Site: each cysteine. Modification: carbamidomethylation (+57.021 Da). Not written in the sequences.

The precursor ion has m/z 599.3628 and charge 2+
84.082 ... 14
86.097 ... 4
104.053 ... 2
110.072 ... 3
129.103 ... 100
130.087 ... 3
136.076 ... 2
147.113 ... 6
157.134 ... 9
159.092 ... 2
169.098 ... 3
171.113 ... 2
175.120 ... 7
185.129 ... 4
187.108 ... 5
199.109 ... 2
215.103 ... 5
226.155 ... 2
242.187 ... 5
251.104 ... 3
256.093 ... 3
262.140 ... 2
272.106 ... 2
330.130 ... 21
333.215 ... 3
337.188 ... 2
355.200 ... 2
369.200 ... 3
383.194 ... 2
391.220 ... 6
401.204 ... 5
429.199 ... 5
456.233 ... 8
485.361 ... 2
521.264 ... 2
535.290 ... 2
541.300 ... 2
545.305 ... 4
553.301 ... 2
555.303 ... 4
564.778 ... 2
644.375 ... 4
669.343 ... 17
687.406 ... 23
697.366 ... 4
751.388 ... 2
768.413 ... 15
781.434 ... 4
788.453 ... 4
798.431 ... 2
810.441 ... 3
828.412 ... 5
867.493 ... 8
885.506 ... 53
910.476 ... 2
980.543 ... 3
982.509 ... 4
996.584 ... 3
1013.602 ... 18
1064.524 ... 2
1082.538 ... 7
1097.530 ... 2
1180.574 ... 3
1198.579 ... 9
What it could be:
1. ALKPTPGTVSVK	0.99
PTMs: none
Formula: C54H96N14O16
Calculated mass: 1196.7129 Da
Matched intensity: 56%
Protein match: Amidase domain-containing protein (SMACR_07005, A0A8S8ZT19)
Position in protein: 295-306
Organism: Sordaria macrospora
Cleavage: one end was not made by the enzyme
Residues the ladder does not order: A1-L2, P6-V9, S10-V11
What each peak is: 147.11 (y1 +K), 333.22 (y3 +SV), 687.41 (y7), 788.45 (y8 +T), 885.51 (y9 +P), 1013.60 (y10 +K), 185.13 (b2 +AL), 129.10 (y1-H2O), 130.09 (y1-NH3), 867.49 (y9-H2O), 996.58 (y10-NH3), 157.13 (a2), 355.20 (int. PGTV), 541.30 (int. PGTVSV), 553.30 (int. PTPGTV), 84.08 (immonium K-NH3), 86.10 (immonium L/I)

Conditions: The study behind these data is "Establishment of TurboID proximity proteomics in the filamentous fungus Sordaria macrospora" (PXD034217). The sample originates from Sordaria macrospora. Experimental condition: material: mycelium; medium: Sordaria Westergaard's medium with 50 nM biotin and 40 mg/L arginine; time: 4 days growth; treatment: biotin boost 10 µM, 30 min; extract: biotin affinity purification (Strep-Tactin). Protease used: trypsin. Acquisition instrument: Q Exactive HF. The peak lists were processed by MaxQuant, which moves fragments of known charge to their 1+ m/z.